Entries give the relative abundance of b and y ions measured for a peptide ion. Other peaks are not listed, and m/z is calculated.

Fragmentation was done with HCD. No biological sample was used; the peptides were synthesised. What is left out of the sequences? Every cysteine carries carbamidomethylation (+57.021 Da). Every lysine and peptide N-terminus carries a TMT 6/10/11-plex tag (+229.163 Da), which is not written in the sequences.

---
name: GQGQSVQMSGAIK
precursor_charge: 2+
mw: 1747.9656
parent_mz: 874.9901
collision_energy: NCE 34
masses: [287.192, 376.276, 415.250, 472.272, 489.360, 560.397, 600.330, 617.418, 687.362, 704.450, 786.431, 835.491, 914.489, 963.549, 1045.530, 1062.618, 1132.562, 1149.650, 1189.583, 1260.620, 1277.708, 1334.730, 1373.704, 1462.789]
heights: [17, 100, 31, 15, 29, 12, 35, 26, 31, 37, 37, 32, 35, 29, 19, 12, 12, 18, 9, 25, 6, 13, 23, 3]
ann: ["b1", "y1", "b2", "b3", "y2", "y3", "b4", "y4", "b5", "y5", "b6", "y6", "b7", "y7", "b8", "y8", "b9", "y9", "b10", "b11", "y10", "y11", "b12", "y12"]

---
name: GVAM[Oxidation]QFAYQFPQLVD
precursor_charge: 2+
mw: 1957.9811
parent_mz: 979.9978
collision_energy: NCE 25
masses: [233.113, 346.197, 386.260, 457.297, 571.309, 604.333, 718.377, 732.391, 846.436, 879.460, 950.497, 1009.499, 1113.560, 1241.619, 1388.687, 1613.798]
heights: [1, 4, 2, 2, 66, 3, 20, 5, 2, 11, 33, 2, 23, 50, 100, 2]
ann: ["y2", "y3", "b2", "b3", "y5", "b4", "y6", "b5", "y7", "b6", "b7", "y8", "b8", "b9", "b10", "b12"]

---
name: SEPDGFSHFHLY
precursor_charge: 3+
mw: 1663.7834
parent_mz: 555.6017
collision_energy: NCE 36
masses: [182.081, 295.165, 317.202, 358.679, 402.195, 432.224, 446.245, 504.240, 543.756, 579.293, 617.291, 658.325, 685.820, 715.346, 716.352, 803.383, 862.414, 949.446, 950.452, 1007.473, 1086.505, 1122.500, 1233.574]
heights: [20, 11, 12, 5, 4, 16, 100, 2, 46, 7, 21, 65, 13, 77, 26, 10, 25, 54, 24, 3, 17, 2, 12]
ann: ["y1", "y2", "b1", "y5^2+", "y6^2+", "y3", "b2", "y8^2+", "b8^2+", "y4", "b9^2+", "b4", "b10^2+", "b5", "y5", "y6", "b6", "b7", "y7", "y8", "b8", "y9", "b9"]

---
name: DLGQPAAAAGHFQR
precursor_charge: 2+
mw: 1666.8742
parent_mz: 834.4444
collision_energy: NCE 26
masses: [175.119, 303.178, 345.197, 450.246, 458.281, 513.267, 515.303, 587.305, 609.825, 643.361, 662.349, 683.359, 715.363, 747.389, 786.401, 811.451, 857.438, 882.488, 928.475, 953.525, 1024.562, 1025.528, 1081.584, 1153.586, 1210.608, 1218.643, 1323.692]
heights: [16, 3, 33, 4, 22, 4, 16, 3, 5, 89, 4, 7, 10, 9, 12, 9, 7, 12, 6, 9, 7, 100, 4, 9, 26, 5, 25]
ann: ["y1", "y2", "b1", "y3", "b2", "y10^2+", "b3", "y4", "b11^2+", "b4", "y13^2+", "b12^2+", "y6", "b13^2+", "y7", "b6", "y8", "b7", "y9", "b8", "b9", "y10", "b10", "y11", "y12", "b11", "y13"]

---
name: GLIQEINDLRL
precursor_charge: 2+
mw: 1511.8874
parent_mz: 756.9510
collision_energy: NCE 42
masses: [287.192, 288.203, 400.276, 401.287, 513.360, 516.314, 630.357, 641.418, 691.404, 743.441, 770.461, 872.484, 883.545, 997.588, 1000.542, 1112.615, 1113.626, 1226.710]
heights: [30, 85, 51, 100, 37, 3, 6, 27, 2, 9, 35, 2, 6, 3, 7, 16, 11, 2]
ann: ["b1", "y2", "b2", "y3", "b3", "y4", "y5", "b4", "b10^2+", "y6", "b5", "y7", "b6", "b7", "y8", "b8", "y9", "y10"]

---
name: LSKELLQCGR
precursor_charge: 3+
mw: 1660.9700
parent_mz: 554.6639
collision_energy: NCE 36
masses: [175.119, 232.140, 343.254, 392.171, 394.276, 430.286, 458.797, 515.339, 520.230, 571.881, 616.853, 633.314, 635.910, 660.369, 715.926, 744.436, 746.398, 875.440, 1029.671]
heights: [66, 12, 27, 12, 19, 7, 70, 100, 19, 93, 12, 21, 69, 76, 17, 52, 38, 15, 4]
ann: ["y1", "y2", "b1", "y3", "b3^2+", "b2", "b4^2+", "b5^2+", "y4", "b6^2+", "y8^2+", "y5", "b7^2+", "y9^2+", "b8^2+", "b9^2+", "y6", "y7", "b5"]

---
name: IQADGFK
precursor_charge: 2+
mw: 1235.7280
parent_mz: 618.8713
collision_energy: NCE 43
masses: [343.254, 376.276, 471.313, 523.344, 542.350, 580.366, 657.377, 695.393, 714.398, 766.430, 861.467, 894.488]
heights: [89, 68, 66, 18, 16, 100, 65, 19, 15, 24, 6, 16]
ann: ["b1", "y1", "b2", "y2", "b3", "y3", "b4", "y4", "b5", "y5", "b6", "y6"]

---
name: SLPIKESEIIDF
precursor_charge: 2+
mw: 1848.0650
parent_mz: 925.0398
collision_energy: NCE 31
masses: [166.086, 281.113, 317.202, 394.197, 430.286, 527.339, 563.865, 607.381, 640.423, 671.903, 710.400, 728.445, 784.987, 842.500, 1126.724, 1209.656, 1342.798, 1419.793, 1455.882, 1532.877]
heights: [1, 4, 22, 2, 37, 1, 19, 8, 5, 90, 1, 100, 66, 97, 1, 2, 2, 8, 1, 1]
ann: ["y1", "y2", "b1", "y3", "b2", "b3", "b6^2+", "b7^2+", "b4", "b8^2+", "y10^2+", "b9^2+", "b10^2+", "b11^2+", "b6", "y8", "b8", "y10", "b9", "y11"]

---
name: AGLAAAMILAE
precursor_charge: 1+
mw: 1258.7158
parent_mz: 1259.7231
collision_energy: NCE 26
masses: [301.207, 358.229, 471.313, 542.350, 613.387, 684.424, 815.465, 928.549, 1041.633, 1112.670]
heights: [3, 2, 11, 19, 27, 43, 68, 100, 81, 53]
ann: ["b1", "b2", "b3", "b4", "b5", "b6", "b7", "b8", "b9", "b10"]

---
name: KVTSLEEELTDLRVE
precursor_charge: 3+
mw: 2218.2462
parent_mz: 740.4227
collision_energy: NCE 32
masses: [148.060, 247.129, 294.218, 343.752, 394.276, 403.230, 437.792, 494.334, 516.314, 558.855, 587.428, 623.376, 631.341, 686.497, 687.898, 732.389, 744.440, 794.964, 845.473, 852.477, 909.019, 974.515, 1103.558, 1116.703, 1232.600, 1432.717]
heights: [1, 2, 4, 6, 10, 4, 12, 14, 100, 25, 1, 24, 5, 1, 48, 12, 24, 6, 9, 74, 1, 5, 6, 2, 4, 1]
ann: ["y1", "y2", "b1^2+", "b2^2+", "b3^2+", "y3", "b4^2+", "b5^2+", "y4", "b6^2+", "b1", "b7^2+", "y5", "b2", "b8^2+", "y6", "b9^2+", "b10^2+", "y7", "b11^2+", "b12^2+", "y8", "y9", "b6", "y10", "y12"]

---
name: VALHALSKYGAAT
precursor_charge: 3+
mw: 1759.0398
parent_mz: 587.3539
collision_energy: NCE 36
masses: [120.066, 325.713, 329.239, 361.232, 400.276, 417.774, 461.290, 513.360, 639.919, 650.419, 721.456, 839.482, 926.514, 1039.599, 1110.636]
heights: [9, 100, 7, 54, 30, 10, 6, 95, 7, 7, 7, 7, 14, 9, 5]
ann: ["y1", "b4^2+", "b1", "b5^2+", "b2", "b6^2+", "b7^2+", "b3", "b8^2+", "b4", "b5", "y6", "y7", "y8", "y9"]

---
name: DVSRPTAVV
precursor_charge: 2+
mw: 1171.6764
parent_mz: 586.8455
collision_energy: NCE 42
masses: [118.086, 217.155, 344.203, 345.197, 392.729, 443.253, 444.266, 478.772, 486.292, 528.306, 531.298, 642.393, 687.399, 729.425, 828.494, 956.536]
heights: [12, 32, 71, 100, 6, 29, 71, 50, 24, 35, 44, 21, 6, 29, 74, 6]
ann: ["y1", "y2", "b4^2+", "b1", "b5^2+", "b6^2+", "b2", "b7^2+", "y5", "b8^2+", "b3", "y6", "b4", "y7", "y8", "b7"]

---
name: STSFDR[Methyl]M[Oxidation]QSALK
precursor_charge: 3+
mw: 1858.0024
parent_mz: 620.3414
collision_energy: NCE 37
masses: [317.202, 376.276, 418.250, 469.251, 489.360, 505.282, 542.768, 546.823, 560.397, 647.429, 652.350, 721.387, 742.374, 767.377, 771.911, 775.488]
heights: [24, 78, 11, 26, 55, 22, 3, 23, 59, 65, 24, 5, 8, 100, 5, 30]
ann: ["b1", "y1", "b2", "b6^2+", "y2", "b3", "b7^2+", "y7^2+", "y3", "y4", "b4", "y10^2+", "b11^2+", "b5", "y11^2+", "y5"]